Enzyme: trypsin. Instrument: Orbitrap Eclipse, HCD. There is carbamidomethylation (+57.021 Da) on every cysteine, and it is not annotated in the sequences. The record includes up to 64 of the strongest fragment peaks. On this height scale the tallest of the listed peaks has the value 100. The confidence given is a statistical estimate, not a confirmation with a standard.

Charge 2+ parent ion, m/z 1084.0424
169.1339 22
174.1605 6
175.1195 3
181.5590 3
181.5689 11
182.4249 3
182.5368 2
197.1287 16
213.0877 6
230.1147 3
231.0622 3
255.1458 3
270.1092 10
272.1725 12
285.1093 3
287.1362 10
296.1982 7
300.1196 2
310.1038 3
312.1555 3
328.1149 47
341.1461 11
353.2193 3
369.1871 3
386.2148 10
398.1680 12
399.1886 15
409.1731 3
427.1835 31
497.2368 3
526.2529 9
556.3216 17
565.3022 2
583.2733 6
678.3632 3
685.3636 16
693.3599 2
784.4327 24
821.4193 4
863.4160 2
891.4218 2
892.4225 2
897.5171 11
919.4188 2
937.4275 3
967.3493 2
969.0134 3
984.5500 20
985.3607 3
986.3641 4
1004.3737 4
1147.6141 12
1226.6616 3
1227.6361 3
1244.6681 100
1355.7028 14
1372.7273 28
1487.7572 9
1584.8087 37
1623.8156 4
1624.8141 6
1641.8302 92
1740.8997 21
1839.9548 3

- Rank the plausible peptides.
  DDPVVGPDQPYSIVEK[Acetyl]NPR
Certainty: secure
Competing matches: none

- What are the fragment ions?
  169.13,internal PV-28
175.12,y1
197.13,internal PV
213.09,internal DP
231.06,b2
255.15,y2-17
270.11,internal GPD
272.17,y2
296.20,internal PVV
300.12,a3
310.10,b3-18
312.16,internal DPV
328.11,b3
341.15,internal PDQ
353.22,internal PVVG
369.19,y3-17
386.21,y3
398.17,internal GPDQ
399.19,a4
409.17,b4-18
427.18,b4
526.25,b5
556.32,y4
565.30,y9-18^2
583.27,b6
685.36,y5
784.43,y6
821.42,y14^2
897.52,y7
969.01,y17^2
984.55,y8
1147.61,y9
1226.66,y10-18
1227.64,y10-17
1244.67,y10
1355.70,y11-17
1372.73,y11
1487.76,y12
1584.81,y13
1623.82,y14-18
1624.81,y14-17
1641.83,y14
1740.90,y15
1839.95,y16

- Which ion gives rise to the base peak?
  You are looking at y10 at m/z 1244.6681, which corresponds to the last 10 residues (PYSIVEKNPR), charge 1+.

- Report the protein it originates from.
  Medium-chain fatty acid ethyl ester synthase/esterase 2 (EHT1, P38295), residues 394 to 412.

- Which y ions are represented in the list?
  y1, y2, y3, y4, y5, y6, y7, y8, y9, y10, y11, y12, y13, y14, y15, y16 and y17.